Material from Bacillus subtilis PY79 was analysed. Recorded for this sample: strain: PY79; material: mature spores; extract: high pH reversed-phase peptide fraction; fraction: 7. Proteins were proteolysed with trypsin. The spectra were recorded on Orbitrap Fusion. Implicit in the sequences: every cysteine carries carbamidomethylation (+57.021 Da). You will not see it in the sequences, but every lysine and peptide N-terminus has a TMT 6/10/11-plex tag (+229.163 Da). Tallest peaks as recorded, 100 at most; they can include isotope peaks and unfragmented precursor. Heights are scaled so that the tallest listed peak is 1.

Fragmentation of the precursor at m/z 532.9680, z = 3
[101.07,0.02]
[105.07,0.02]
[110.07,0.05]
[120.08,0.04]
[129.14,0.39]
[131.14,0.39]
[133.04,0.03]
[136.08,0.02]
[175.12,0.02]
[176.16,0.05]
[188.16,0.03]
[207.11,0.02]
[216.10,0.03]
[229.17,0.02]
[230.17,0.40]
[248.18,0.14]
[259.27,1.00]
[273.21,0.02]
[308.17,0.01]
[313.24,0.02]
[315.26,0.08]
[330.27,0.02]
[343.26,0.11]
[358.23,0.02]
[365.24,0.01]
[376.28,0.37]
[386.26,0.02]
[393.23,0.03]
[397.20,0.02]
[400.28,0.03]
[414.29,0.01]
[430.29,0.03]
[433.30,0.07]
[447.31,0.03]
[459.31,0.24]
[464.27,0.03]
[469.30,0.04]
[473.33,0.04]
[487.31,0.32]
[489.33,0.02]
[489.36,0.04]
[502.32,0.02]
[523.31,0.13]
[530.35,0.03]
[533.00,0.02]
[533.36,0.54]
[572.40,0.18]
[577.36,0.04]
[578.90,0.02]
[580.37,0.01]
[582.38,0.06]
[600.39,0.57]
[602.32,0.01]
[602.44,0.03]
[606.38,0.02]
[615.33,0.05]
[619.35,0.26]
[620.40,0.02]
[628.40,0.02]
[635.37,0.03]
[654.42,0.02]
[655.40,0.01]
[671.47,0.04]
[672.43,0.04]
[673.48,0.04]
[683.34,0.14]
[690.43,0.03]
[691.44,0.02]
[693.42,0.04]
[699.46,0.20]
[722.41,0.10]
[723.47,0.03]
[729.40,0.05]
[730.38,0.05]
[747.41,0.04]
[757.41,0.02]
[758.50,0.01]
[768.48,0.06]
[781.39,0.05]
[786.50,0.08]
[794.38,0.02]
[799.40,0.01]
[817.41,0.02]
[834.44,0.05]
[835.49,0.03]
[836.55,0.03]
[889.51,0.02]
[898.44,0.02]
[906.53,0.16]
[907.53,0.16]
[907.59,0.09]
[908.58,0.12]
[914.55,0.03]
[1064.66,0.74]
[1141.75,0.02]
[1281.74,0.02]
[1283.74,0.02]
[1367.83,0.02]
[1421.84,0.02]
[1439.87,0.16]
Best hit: IGSLVSQCM[+15.9949]K, confident
PTMs: oxidation on M9; Calculated mass: 1595.8781 Da; Error: +2.6 ppm; Explained intensity: 47%; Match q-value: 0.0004; Protein: D-3-phosphoglycerate dehydrogenase (serA, P35136); Location: 332-341; Species: Bacillus subtilis; Neutral mass: 1595.882 Da
Matched peaks: 101.07 (Imm-Q), 129.14 (tag reporter), 131.14 (tag reporter), 133.04 (Imm-C(cam)), 230.17 (intact tag), 315.26 (a1), 343.26 (b1), 376.28 (y1), 400.28 (b2), 459.31 (a3), 469.30 (b3-H2O), 487.31 (b3), 523.31 (y2), 572.40 (a4), 582.38 (b4-H2O), 600.39 (b4), 619.35 (y3-CH4SO), 671.47 (a5), 683.34 (y3), 699.46 (b5), 747.41 (y4-CH4SO), 758.50 (a6), 768.48 (b6-H2O), 786.50 (b6), 794.38 (y4-NH3), 834.44 (y5-CH4SO), 898.44 (y5), 914.55 (b7)